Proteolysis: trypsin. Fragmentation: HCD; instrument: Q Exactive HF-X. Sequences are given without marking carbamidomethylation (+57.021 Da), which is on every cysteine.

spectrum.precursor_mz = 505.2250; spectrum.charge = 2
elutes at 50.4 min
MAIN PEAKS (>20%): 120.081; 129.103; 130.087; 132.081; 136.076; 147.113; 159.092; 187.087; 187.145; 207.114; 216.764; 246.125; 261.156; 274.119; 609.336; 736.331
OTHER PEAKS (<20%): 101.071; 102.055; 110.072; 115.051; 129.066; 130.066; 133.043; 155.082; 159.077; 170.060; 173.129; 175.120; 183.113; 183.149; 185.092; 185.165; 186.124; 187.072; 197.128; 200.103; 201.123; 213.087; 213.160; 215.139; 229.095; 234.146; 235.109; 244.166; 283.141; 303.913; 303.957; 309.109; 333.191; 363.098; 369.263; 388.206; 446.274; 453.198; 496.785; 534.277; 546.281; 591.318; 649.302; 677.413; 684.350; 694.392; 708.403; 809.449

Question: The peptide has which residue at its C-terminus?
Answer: Lysine (K)

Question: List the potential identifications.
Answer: SWSDCLNK
ID confidence: 99%

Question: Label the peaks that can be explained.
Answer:
* 147.113 = y1
* 261.156 = y2
* 534.277 = y4
* 649.302 = y5
* 736.331 = y6
* 274.119 = b2
* 129.103 = y1-18
* 130.087 = y1-17
* 453.198 = y7-17^2
* 246.125 = a2
* 363.098 = int SDC
* 133.043 = immonium C(cam)
* 159.092 = immonium W